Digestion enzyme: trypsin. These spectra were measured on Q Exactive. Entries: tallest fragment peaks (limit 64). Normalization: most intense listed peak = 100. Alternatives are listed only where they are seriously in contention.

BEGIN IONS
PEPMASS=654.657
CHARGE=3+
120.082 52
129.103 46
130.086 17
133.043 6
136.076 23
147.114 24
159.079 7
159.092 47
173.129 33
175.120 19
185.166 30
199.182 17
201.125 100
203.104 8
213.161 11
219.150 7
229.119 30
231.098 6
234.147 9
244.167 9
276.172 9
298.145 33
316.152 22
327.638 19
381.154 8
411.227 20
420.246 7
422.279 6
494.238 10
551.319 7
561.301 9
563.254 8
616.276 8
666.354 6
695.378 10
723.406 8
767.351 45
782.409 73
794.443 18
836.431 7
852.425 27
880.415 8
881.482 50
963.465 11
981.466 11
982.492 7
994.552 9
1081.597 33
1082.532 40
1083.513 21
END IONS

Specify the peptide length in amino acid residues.
Length: 16 residues.

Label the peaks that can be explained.
mz,ion
147.114,y(1) +K
422.279,y(3) +FK
551.319,y(4) +E
666.354,y(5) +D
852.425,y(6) +W
1082.532,y(8) +TE
381.154,b(4)
494.238,b(5) +I
327.638,b(6)^2 +C[Carbamidomethyl]
767.351,b(7) +I
981.466,b(9) +LT
129.103,y(1)-H2O
130.086,y(1)-NH3
782.409,y(12)-H2O^2
963.465,b(9)-H2O
159.079,a(2)
120.082,imm. F
133.043,imm. C(cam)
159.092,imm. W

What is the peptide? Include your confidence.
  DAHGIC[Carbamidomethyl]ILTEWDEFKK (very strong, 99%)

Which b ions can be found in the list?
b4, b5, b6, b7 and b9.

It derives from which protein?
UDP-glucose 6-dehydrogenase 3 (UGD3, Q9LF33), residues 412 to 427.